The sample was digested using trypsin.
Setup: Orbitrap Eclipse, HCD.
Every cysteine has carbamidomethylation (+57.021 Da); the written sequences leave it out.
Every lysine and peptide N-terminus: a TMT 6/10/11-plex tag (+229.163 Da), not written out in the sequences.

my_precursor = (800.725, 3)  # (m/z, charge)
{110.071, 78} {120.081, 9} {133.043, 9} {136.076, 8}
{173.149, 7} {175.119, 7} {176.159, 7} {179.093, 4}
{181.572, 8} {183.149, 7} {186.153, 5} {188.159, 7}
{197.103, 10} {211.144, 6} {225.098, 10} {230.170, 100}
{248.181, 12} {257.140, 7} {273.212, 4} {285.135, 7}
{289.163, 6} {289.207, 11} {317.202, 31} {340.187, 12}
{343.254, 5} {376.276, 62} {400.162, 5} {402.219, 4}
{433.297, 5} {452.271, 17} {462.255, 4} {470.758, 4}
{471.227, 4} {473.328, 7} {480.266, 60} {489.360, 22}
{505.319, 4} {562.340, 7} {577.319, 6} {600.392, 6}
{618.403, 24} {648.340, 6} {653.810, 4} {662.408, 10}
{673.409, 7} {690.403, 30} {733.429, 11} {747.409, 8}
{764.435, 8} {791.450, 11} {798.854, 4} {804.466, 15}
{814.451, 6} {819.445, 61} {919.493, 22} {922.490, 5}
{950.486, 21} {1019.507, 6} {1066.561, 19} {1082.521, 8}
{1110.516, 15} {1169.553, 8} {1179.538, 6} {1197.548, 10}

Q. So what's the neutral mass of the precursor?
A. 2399.153 Da. Working: subtract the proton mass 1.00728 from the m/z, then multiply by 3.

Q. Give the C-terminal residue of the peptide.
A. Lysine [K].

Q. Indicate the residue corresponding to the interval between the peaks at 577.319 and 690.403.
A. The separation is 113.084, consistent with leucine or isoleucine (L/I) at residue mass 113.084.

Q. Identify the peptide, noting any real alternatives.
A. SYPLEMCSHFDADEIK
Probability correct: 0.99

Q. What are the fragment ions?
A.
tag ion	230.170
imm(H)	110.071
y1	376.276
b5	819.445
b2	480.266
b1	317.202
b4	690.403
y3	618.403
y6	919.493
y2	489.360
b6	950.486
y7	1066.561
a2	452.271
y5	804.466
b7	1110.516
int(PLE)	340.187
a5	791.450
y4	733.429
a1	289.207
b8	1197.548
a4	662.408
int(SH-CO)	197.103
int(SH)	225.098
imm(F)	120.081
imm(C(cam))	133.043
a7	1082.521
imm(Y)	136.076
a8	1169.553
int(PL-CO)	183.149
int(HF-CO)	257.140
int(HF)	285.135
int(PL)	211.144
y3-H2O	600.392
b3	577.319
b8-H2O	1179.538
a6	922.490
int(HFD)	400.162
b2-H2O	462.255
b11^2	798.854
int(PLEM)	471.227

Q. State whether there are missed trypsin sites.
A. There are none.

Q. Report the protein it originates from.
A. Calcineurin subunit B type 1 (Ppp3r1, Q63810), residues 6 to 21.

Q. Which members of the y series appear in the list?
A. y1, y2, y3, y4, y5, y6 and y7.

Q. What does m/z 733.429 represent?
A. m/z 733.429 is due to y4, that is, the last 4 residues (DEIK), charge 1+.